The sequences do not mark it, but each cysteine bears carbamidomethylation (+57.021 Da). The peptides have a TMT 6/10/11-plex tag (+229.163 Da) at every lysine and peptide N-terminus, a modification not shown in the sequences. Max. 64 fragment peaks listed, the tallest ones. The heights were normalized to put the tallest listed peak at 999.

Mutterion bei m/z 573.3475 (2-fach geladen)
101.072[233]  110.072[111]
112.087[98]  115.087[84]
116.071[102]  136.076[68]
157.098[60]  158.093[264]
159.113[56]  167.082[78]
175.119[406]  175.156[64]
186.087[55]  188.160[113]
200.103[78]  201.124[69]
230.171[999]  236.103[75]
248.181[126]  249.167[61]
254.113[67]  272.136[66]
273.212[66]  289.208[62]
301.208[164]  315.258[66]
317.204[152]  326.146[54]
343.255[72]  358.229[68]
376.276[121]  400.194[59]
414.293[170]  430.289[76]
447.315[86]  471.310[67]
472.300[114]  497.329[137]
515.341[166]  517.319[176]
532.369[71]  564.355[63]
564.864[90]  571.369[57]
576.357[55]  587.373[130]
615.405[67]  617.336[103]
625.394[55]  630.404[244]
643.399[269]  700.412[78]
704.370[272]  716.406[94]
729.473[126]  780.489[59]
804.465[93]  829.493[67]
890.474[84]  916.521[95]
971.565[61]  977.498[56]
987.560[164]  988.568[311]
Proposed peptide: SISLVQGGR
Probability correct: 99%
Modifications: only the fixed ones
Formula: C46[13C]4H89N14[15N]O15
Calculated mass: 1144.6767 Da
Mass error: +3.3 ppm
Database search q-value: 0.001
Protein's organism: Bos taurus
Precursor neutral mass: 1144.680 Da
Interpreted peaks:
175.119	y_1 +R
716.406	y_7
829.493	y_8 +I
317.204	b_1 +S
430.289	b_2 +I
517.319	b_3 +S
630.404	b_4 +L
729.473	b_5 +V
971.565	b_8 +QGG
158.093	y_1-NH3
272.136	y_3-NH3
400.194	y_4-NH3
289.208	a_1
101.072	immonium Q
112.087	immonium R-NH3
230.171	intact tag

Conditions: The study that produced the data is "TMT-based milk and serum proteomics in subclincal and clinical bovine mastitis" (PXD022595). The sample under study is from Bos taurus. Conditions of this sample: material: serum. The digestion used trypsin. The peptides were measured on Q Exactive.